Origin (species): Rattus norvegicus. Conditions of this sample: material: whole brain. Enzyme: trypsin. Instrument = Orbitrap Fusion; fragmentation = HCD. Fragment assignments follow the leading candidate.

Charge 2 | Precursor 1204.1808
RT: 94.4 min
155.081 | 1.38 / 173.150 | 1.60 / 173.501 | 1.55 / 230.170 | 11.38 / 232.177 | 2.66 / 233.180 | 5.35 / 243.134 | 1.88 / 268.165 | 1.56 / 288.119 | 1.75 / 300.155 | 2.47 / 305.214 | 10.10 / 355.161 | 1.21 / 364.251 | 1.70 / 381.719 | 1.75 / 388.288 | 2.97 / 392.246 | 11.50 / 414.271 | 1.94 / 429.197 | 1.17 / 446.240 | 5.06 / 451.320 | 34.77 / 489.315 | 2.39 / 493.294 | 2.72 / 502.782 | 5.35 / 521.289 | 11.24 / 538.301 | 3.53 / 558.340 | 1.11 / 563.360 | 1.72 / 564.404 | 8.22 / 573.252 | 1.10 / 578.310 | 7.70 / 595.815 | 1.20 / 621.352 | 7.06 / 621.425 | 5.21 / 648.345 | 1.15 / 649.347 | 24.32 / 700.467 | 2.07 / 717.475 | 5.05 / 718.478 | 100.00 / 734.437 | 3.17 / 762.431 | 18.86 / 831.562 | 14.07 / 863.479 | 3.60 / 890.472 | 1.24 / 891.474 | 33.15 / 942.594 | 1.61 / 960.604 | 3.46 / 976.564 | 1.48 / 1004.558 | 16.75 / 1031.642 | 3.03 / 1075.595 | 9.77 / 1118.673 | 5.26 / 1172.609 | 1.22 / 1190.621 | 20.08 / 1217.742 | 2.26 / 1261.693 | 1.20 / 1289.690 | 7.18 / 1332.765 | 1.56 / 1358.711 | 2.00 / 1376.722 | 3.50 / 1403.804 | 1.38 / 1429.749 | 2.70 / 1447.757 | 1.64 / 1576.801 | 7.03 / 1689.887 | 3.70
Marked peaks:
ion	m/z
internal PG	155.081
internal LE	243.134
internal LPG	268.165
internal SAE	288.119
internal LAD	300.155
whole tag	305.214
a1	364.251
b1	392.246
internal ELAD	429.197
y1	451.320
a2	493.294
b2	521.289
y2	564.404
b3	578.310
a4	621.352
y3	621.425
b4	649.347
y4-H2O	700.467
y4	718.478
a5	734.437
b5	762.431
y5	831.562
a6	863.479
b6	891.474
y6-H2O	942.594
y6	960.604
a7	976.564
b7	1004.558
y7	1031.642
b8	1075.595
y8	1118.673
b9-H2O	1172.609
b9	1190.621
y9	1217.742
a10	1261.693
b10	1289.690
y10	1332.765
b11-H2O	1358.711
b11	1376.722
y11	1403.804
b12-H2O	1429.749
b12	1447.757
b13	1576.801
b14	1689.887
Rank 1: [+304.2071]-SEGALELADVSAELPGLK[+304.2071]
Conf.: 0.99
PTMs: a TMTpro tag on the N-terminus and a TMTpro tag on K18; Monoisotopic mass: 2406.3503 Da; Backbone bonds with an ion: 17 of 17; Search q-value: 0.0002; Protein: tRNA (cytosine(34)-C(5))-methyltransferase (Nsun2, D4A3S8); Protein positions: 364-381; Species: Rattus norvegicus